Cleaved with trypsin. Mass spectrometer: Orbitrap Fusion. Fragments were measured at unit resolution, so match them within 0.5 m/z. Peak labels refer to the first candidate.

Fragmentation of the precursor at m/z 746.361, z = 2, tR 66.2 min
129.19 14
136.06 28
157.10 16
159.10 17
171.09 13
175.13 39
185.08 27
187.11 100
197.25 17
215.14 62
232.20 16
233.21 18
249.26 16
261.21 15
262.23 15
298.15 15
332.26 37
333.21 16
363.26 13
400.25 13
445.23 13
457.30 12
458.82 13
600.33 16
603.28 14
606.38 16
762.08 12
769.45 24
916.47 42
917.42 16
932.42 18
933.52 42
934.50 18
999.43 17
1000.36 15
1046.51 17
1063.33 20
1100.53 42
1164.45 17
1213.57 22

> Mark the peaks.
[(175.13, "y1 +R"), (363.26, "y3 +ST"), (606.38, "y5 +EN"), (769.45, "y6 +Y"), (916.47, "y7 +F"), (458.82, "y7++"), (1063.33, "y8 +M(ox)"), (1164.45, "y9 +T"), (215.14, "b2 +TI"), (157.10, "y1-H2O"), (1046.51, "y8-NH3"), (197.25, "b2-H2O"), (187.11, "a2"), (136.06, "imm. Y"), (917.42, "y7 13C")]

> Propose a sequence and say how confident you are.
TIITM(ox)FYENSTR [high]

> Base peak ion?
The peak at m/z 187.11 is the ion a2, which here means the first 2 residues (TI), charge 1+, minus CO.

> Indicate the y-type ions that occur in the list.
y1, y3, y5, y6, y7, y8 and y9.

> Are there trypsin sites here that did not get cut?
Count: 0.

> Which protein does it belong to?
Aspartate carbamoyltransferase catalytic subunit (pyrB, A0QWS1), residues 46 to 57.